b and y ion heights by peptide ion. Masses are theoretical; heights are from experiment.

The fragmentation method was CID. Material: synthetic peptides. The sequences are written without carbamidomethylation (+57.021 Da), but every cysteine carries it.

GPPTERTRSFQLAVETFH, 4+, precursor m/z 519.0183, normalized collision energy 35
152.0762: 6 y2++,
155.0815: 112 b2,
156.0768: 465 y1,
252.1343: 4 b3,
267.1214: 140 y4++,
299.1630: 30 b8+++,
303.1452: 376 y2,
316.6556: 1211 y5++,
328.1737: 19 b9+++,
352.1741: 205 y6++,
353.1819: 140 b4,
370.1903: 30 b7++,
377.1965: 29 b10+++,
404.1928: 943 y3,
408.7162: 244 y7++,
419.8827: 1512 b11+++,
445.5666: 200 y11+++,
448.2408: 616 b8++,
457.5774: 3066 b12+++,
472.7455: 253 y8++,
479.2491: 113 y12+++,
481.2564: 10000 b13+++,
491.7569: 353 b9++,
531.2828: 109 y13+++,
533.2354: 2101 y4,
546.2797: 61 y9++,
557.2934: 684 b15+++,
565.2911: 362 b10++,
589.7957: 72 y10++,
590.9760: 222 b16+++,
629.3204: 3911 b11++,
632.3038: 5039 y5,
638.3256: 152 b6,
640.3305: 4563 y16+++,
667.8462: 71 y11++,
685.8624: 6846 b12++,
703.3409: 1044 y6,
718.3701: 13 y12++,
721.3810: 6890 b13++,
739.3734: 240 b7,
770.9152: 775 b14++,
796.4206: 10 y13++,
816.4250: 125 y7,
835.4365: 117 b15++,
860.9419: 50 y14++,
885.9603: 55 b16++,
895.4744: 13 b8,
911.4658: 119 y15++,
944.4836: 16 y8,
959.4945: 7 b17++,
1257.6334: 19 b11

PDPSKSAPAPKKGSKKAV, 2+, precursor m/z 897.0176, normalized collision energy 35
317.2183: 94 y3,
445.3133: 93 y4,
525.2667: 144 b5,
532.3453: 23 y5,
589.3668: 64 y6,
634.8879: 40 y13++,
683.3359: 321 b7,
698.9354: 54 y14++,
717.4617: 151 y7,
738.9121: 175 b15++,
742.4514: 80 y15++,
780.3887: 53 b8,
790.9778: 10000 y16++,
802.9596: 491 b16++,
838.4781: 472 b17++,
848.4912: 164 y17++,
851.4258: 165 b9,
942.6095: 454 y9,
1013.6466: 75 y10,
1076.5735: 125 b11,
1110.6993: 1247 y11,
1181.7365: 323 y12,
1204.6685: 125 b12,
1261.6899: 10 b13,
1268.7686: 595 y13,
1396.8634: 43 y14,
1476.8169: 97 b15,
1483.8955: 13 y15,
1580.9482: 42 y16

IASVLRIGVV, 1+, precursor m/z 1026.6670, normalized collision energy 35
371.2289: 206 b4,
484.3130: 226 b5,
543.3613: 225 y5,
640.4141: 2449 b6,
656.4454: 362 y6,
753.4981: 450 b7,
755.5138: 261 y7,
810.5196: 771 b8,
842.5458: 362 y8,
909.5880: 10000 b9,
913.5829: 169 y9

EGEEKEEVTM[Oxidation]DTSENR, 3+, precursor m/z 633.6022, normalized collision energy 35
187.0713: 18 b2,
209.6059: 22 y3++,
253.1219: 65 y4++,
287.1294: 24 b5++,
289.1619: 1100 y2,
303.6457: 199 y5++,
316.1139: 126 b3,
361.1592: 208 y6++,
418.2045: 2087 y3,
434.6769: 3093 y7++,
445.1565: 192 b4,
465.7062: 494 b8++,
485.2007: 10000 y8++,
505.2365: 5576 y4,
516.2300: 824 b9++,
534.7349: 1978 y9++,
573.2515: 188 b5,
589.7477: 1410 b10++,
599.2562: 540 y10++,
606.2842: 5938 y5,
647.2612: 749 b11++,
663.7775: 274 y11++,
697.7850: 2061 b12++,
702.2941: 165 b6,
721.3111: 7139 y6,
727.8250: 1399 y12++,
741.3010: 403 b13++,
792.3463: 1255 y13++,
805.8223: 555 b14++,
831.3367: 515 b7,
856.8676: 428 y14++,
862.8438: 216 b15++,
868.3465: 3115 y7,
885.3784: 143 y15++,
930.4051: 1560 b8,
969.3942: 1356 y8,
1031.4528: 504 b9,
1068.4626: 67 y9,
1178.4882: 30 b10,
1197.5052: 13 y10,
1293.5151: 24 b11,
1394.5627: 9 b12

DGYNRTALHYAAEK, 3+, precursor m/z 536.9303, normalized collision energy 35
147.1128: 3 y1,
173.0557: 195 b2,
174.0999: 30 y3++,
276.1554: 450 y2,
291.1501: 179 y5++,
303.6352: 71 b5++,
336.1190: 257 b3,
347.1925: 826 y3,
354.1590: 370 b6++,
359.6796: 5916 y6++,
389.6776: 580 b7++,
416.2216: 1902 y7++,
418.2296: 3071 y4,
446.2196: 409 b8++,
450.1619: 184 b4,
451.7402: 283 y8++,
502.2640: 984 y9++,
514.7490: 9733 b9++,
580.3146: 601 y10++,
581.2930: 10000 y5,
596.2807: 4569 b10++,
606.2631: 802 b5,
631.7993: 6240 b11++,
637.3360: 2574 y11++,
667.3178: 5905 b12++,
707.3107: 363 b6,
718.3519: 6962 y6,
718.8677: 6962 y12++,
731.8391: 8252 b13++,
747.3784: 598 y13++,
778.3478: 2901 b7,
831.4359: 977 y7,
891.4319: 6023 b8,
902.4730: 193 y8,
1003.5208: 56 y9,
1028.4908: 585 b9,
1191.5542: 33 b10,
1262.5913: 28 b11,
1333.6284: 5 b12

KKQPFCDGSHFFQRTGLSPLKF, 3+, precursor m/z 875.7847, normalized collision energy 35
257.1972: 108 b2,
294.1812: 202 y2,
296.1787: 5 y5++,
315.1921: 13 b5++,
352.7207: 18 y6++,
381.2314: 7 y7++,
385.2558: 383 b3,
395.2074: 4 b6++,
407.2653: 55 y3,
481.2317: 16 b8++,
482.3085: 34 b4,
504.3181: 465 y4,
509.8058: 42 y9++,
591.3501: 332 y5,
593.2771: 417 b10++,
629.3770: 115 b5,
647.3693: 109 y11++,
666.8113: 406 b11++,
704.4341: 106 y6,
720.9036: 251 y12++,
740.3455: 614 b12++,
761.4556: 239 y7,
789.4076: 195 b6,
789.4330: 195 y13++,
804.3748: 280 b13++,
861.4597: 2632 y15++,
862.5033: 570 y8,
882.4254: 90 b14++,
904.4346: 1121 b7,
918.9732: 255 y16++,
932.9492: 156 b15++,
961.4560: 61 b8,
961.4600: 61 b16++,
998.9885: 215 y17++,
1018.0020: 1296 b17++,
1018.6044: 1296 y9,
1048.4880: 206 b9,
1061.5179: 2389 b18++,
1072.5227: 171 y18++,
1110.0443: 113 b19++,
1121.0491: 10000 y19++,
1146.6630: 150 y10,
1166.5864: 5649 b20++,
1185.0784: 1542 y20++,
1185.5470: 1542 b10,
1230.6339: 197 b21++,
1249.1259: 702 y21++,
1293.7313: 273 y11,
1332.6154: 38 b11,
1440.7998: 166 y12,
1479.6838: 10 b12,
1577.8588: 27 y13,
1607.7423: 11 b13,
1721.9122: 97 y15,
1763.8435: 6 b14,
1996.9698: 5 y17

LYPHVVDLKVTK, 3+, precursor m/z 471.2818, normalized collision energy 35
147.1128: 49 y1,
174.1181: 7 y3++,
238.1656: 7 y4++,
256.1368: 9 b4++,
277.1547: 1180 b2,
294.7076: 1097 y5++,
305.6710: 21 b5++,
347.2289: 94 y3,
352.2211: 18 y6++,
355.2052: 10 b6++,
374.2074: 2 b3,
401.7553: 37 y7++,
451.2895: 86 y8++,
475.3239: 15 y4,
511.2664: 5 b4,
519.8190: 161 y9++,
533.3082: 18 b9++,
568.3453: 10000 y10++,
588.4079: 65 y5,
610.3348: 19 b5,
633.3663: 29 b11++,
649.8770: 213 y11++,
703.4349: 35 y6,
709.4032: 3 b6,
802.5033: 72 y7,
824.4301: 346 b7,
901.5717: 105 y8,
937.5142: 8 b8

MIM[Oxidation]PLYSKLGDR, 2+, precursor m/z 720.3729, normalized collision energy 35
245.1318: 529 b2,
290.1459: 190 y2,
338.1928: 83 y6++,
347.1674: 322 y3,
392.1672: 1586 b3,
460.2514: 733 y4,
476.2665: 361 y8++,
489.2200: 402 b4,
490.7508: 80 b8++,
524.7929: 1234 y9++,
547.2928: 138 b9++,
575.8036: 364 b10++,
588.3464: 1164 y5,
598.3106: 7759 y10++,
602.3041: 384 b5,
633.3171: 256 b11++,
654.8527: 1155 y11++,
675.3784: 2284 y6,
765.3674: 787 b6,
838.4418: 1593 y7,
852.3994: 297 b7,
951.5258: 333 y8,
980.4944: 197 b8,
1048.5786: 10000 y9,
1093.5785: 249 b9,
1150.5999: 103 b10,
1195.6140: 1830 y10,
1265.6268: 1024 b11,
1308.6980: 43 y11

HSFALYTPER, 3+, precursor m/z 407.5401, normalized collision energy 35
175.1190: 595 y1,
186.5870: 10 b3++,
201.1108: 2328 y3++,
222.1055: 67 b4++,
225.0982: 379 b2,
251.6346: 3896 y4++,
278.6476: 1342 b5++,
304.1616: 530 y2,
333.1663: 5342 y5++,
360.1792: 7197 b6++,
372.1666: 533 b3,
389.7083: 332 y6++,
425.2269: 325 y7++,
443.2037: 5591 b4,
459.2294: 77 b8++,
502.2620: 7261 y4,
523.7507: 54 b9++,
542.2771: 20 y9++,
556.2878: 10000 b5,
665.3253: 2191 y5,
719.3511: 3928 b6,
778.4094: 24 y6,
820.3988: 839 b7

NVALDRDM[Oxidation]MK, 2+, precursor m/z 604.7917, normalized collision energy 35
214.1186: 2710 b2,
278.1533: 118 y2,
285.1557: 2544 b3,
335.1876: 10 b6++,
348.6620: 256 y5++,
392.7010: 158 b7++,
398.2398: 612 b4,
406.1755: 97 y6++,
425.1887: 5142 y3,
462.7175: 611 y7++,
466.2187: 1473 b8++,
498.2361: 7617 y8++,
513.2667: 2191 b5,
531.7390: 306 b9++,
540.2156: 727 y4,
547.7703: 1100 y9++,
669.3679: 541 b6,
696.3168: 6255 y5,
784.3948: 10000 b7,
811.3437: 2854 y6,
924.4277: 3833 y7,
931.4302: 1597 b8,
995.4648: 7607 y8,
1062.4707: 3235 b9,
1094.5333: 27 y9

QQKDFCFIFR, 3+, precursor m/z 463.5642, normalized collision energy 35
175.1190: 197 y1,
193.1133: 20 b3++,
218.1394: 679 y3++,
250.6268: 26 b4++,
257.1244: 175 b2,
291.6736: 1509 y4++,
322.1874: 5615 y2,
324.1610: 2588 b5++,
371.6889: 1466 y5++,
385.2194: 76 b3,
404.1763: 720 b6++,
435.2714: 6978 y3,
445.2231: 1068 y6++,
477.7105: 357 b7++,
500.2463: 84 b4,
502.7366: 176 y7++,
534.2526: 224 b8++,
566.7841: 1364 y8++,
582.3398: 10000 y4,
607.7868: 79 b9++,
647.3148: 1925 b5,
742.3705: 570 y5,
807.3454: 75 b6,
889.4389: 93 y6,
954.4138: 36 b7,
1004.4658: 25 y7

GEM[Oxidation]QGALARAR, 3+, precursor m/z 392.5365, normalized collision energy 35
175.1190: 80 y1,
187.0713: 1484 b2,
201.6322: 28 y3++,
237.1508: 68 y4++,
246.1561: 8 y2,
293.6928: 132 y5++,
329.2114: 88 y6++,
334.1067: 332 b3,
357.7221: 1573 y7++,
421.7514: 2668 y8++,
462.1653: 115 b4,
465.7267: 34 b9++,
495.2691: 10000 y9++,
501.2453: 32 b10++,
519.1868: 27 b5,
586.3784: 4 y5,
590.2239: 33 b6,
657.4155: 7 y6,
714.4370: 9 y7

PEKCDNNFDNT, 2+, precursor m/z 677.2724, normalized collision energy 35
227.1026: 744 b2,
234.1084: 543 y2,
349.1354: 551 y3,
355.1976: 721 b3,
372.6527: 231 b6++,
429.6742: 193 b7++,
496.2038: 875 y4,
503.2084: 496 b8++,
515.2283: 967 b4,
560.7219: 9946 b9++,
564.2247: 276 y9++,
610.2467: 1895 y5,
617.7433: 10000 b10++,
628.7460: 1323 y10++,
630.2552: 5674 b5,
724.2897: 1835 y6,
744.2981: 1458 b6,
839.3166: 250 y7,
858.3411: 2983 b7,
999.3472: 1005 y8,
1005.4095: 3320 b8,
1120.4364: 4421 b9,
1127.4423: 2046 y9,
1234.4794: 78 b10,
1256.4849: 355 y10